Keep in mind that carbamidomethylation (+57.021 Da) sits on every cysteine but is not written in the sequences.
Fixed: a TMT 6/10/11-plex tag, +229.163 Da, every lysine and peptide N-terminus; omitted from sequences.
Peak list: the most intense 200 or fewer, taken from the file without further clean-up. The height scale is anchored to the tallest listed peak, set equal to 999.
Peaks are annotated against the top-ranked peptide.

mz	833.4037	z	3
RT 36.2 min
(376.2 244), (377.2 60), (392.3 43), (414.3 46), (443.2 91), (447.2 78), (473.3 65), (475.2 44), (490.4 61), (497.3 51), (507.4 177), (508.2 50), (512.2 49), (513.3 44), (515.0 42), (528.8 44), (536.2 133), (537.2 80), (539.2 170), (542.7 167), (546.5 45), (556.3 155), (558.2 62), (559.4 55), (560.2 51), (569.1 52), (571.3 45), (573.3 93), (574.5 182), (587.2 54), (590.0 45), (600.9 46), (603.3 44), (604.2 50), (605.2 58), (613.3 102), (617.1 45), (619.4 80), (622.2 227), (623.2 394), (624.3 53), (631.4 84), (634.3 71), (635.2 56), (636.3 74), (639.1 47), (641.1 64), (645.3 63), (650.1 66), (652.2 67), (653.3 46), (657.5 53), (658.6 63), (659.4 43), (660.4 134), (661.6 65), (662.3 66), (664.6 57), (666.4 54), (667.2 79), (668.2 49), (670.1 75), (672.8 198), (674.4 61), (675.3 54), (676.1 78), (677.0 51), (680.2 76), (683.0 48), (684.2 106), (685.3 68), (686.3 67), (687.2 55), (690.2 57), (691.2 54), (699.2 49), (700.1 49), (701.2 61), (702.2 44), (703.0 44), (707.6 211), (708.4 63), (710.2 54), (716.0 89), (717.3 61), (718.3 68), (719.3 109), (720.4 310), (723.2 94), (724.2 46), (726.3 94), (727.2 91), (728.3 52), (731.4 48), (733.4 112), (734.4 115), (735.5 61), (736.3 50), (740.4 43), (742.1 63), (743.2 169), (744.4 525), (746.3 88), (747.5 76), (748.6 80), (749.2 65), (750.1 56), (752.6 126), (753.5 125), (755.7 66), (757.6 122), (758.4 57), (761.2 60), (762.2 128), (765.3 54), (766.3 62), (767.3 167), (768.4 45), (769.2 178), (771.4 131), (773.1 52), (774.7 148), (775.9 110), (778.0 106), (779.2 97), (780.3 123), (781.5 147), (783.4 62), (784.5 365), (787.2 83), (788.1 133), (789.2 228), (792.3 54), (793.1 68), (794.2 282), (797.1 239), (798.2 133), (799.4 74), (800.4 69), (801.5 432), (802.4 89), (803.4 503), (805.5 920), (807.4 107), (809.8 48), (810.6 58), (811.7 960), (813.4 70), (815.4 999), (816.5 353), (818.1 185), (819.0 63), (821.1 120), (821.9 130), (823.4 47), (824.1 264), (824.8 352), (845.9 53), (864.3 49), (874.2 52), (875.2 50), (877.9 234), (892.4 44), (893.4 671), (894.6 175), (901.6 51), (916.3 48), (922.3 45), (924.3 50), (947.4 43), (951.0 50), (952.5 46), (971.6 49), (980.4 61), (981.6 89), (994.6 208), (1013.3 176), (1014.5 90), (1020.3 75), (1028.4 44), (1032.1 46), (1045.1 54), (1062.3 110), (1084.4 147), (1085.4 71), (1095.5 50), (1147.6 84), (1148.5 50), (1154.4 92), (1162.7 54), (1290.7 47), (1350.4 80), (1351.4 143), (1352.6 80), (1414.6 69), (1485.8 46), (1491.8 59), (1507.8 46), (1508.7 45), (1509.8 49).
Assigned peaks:
376.2 y1 +K
539.2 y2 +Y
893.4 y5 +PEQ
994.6 y6 +T
1154.4 y7 +C
1414.6 y9 +PY
1485.8 y10 +A
877.9 y13²⁺ +PGD
613.3 b3 +M[Oxidation]VH
744.4 b4 +M
1013.3 b7 +PGD
507.4 b7²⁺
1084.4 b8 +A
542.7 b8²⁺
672.8 b10²⁺ +PY
803.4 b12²⁺ +CT
726.3 b4-H2O
1014.5 b7 13C
1085.4 b8 13C
Rank 1: M[Oxidation]VHMPGDAPYCTPEQYK
ID confidence: likely
Also possible: MVHM[Oxidation]PGDAPYCTPEQYK - unlikely
From protein: Acid-sensing ion channel 1 (ASIC1, P78348); Location: 327-343; Taxon: Homo sapiens; Neutral mass: 2497.189 Da

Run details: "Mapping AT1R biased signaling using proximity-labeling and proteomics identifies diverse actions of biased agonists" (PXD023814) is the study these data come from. Material from Homo sapiens was analysed. The study maps proteins near the angiotensin II type 1 receptor (AT1R) after stimulation with six ligands of different bias (full agonist, partial agonist, G protein-biased and beta-arrestin-biased agonists) at 90 s, 10 min and 60 min, using APEX peroxidase proximity labeling in receptor-overexpressing cells. Biotinylated proteins were enriched and quantified by multiplexed TMT proteomics, with four independent experiments per time point. Conditions of this sample: material: cells (streptavidin-enriched proximity-labeled proteins); genotype: doxycycline-inducible AT1R-APEX overexpression; extract: biotin-streptavidin enrichment; method: TMT multiplexed labeling, Orbitrap. The digestion used trypsin. The peptide ions were fragmented by CID. Fragment masses are of low resolution, good to about 0.5 m/z.